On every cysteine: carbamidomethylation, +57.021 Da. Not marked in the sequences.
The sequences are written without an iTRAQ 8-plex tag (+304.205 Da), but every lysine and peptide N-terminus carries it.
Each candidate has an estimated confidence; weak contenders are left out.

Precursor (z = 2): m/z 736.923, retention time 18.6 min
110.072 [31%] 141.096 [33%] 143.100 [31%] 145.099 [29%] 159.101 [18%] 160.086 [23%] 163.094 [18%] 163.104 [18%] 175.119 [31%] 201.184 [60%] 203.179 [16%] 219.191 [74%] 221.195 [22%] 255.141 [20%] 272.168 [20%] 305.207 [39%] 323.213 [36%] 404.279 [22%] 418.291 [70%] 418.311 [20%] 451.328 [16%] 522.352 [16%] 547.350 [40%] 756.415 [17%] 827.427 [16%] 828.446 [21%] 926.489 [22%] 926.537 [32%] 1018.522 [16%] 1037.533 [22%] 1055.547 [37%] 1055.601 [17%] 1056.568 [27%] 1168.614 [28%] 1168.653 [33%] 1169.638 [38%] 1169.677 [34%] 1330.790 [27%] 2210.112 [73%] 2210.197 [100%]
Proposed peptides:
* IEVAGENALPR (confidence 0.99)
Formula: C57[13C]7H109N18[15N]O20
Intensity explained: 23%
Order not shown by the fragments: G5-L9
Assigned peaks:
175.119  y(1)
272.168  y(2)
756.415  y(7)
827.427  y(8)
926.489  y(9)
1055.547  y(10)
418.291  b(1)
547.350  b(2)
255.141  y(2)-NH3
1037.533  y(10)-H2O

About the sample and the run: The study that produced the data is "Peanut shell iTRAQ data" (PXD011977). organism=Arachis hypogaea. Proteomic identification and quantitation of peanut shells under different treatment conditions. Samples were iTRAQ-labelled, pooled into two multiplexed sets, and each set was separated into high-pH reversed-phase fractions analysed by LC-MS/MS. Sample conditions: run type: fraction series; material: shell; extract: high-pH reversed-phase peptide fraction; itraq channels: mixed treatment conditions. The protease here was trypsin. Mass spectrometer: TripleTOF 5600.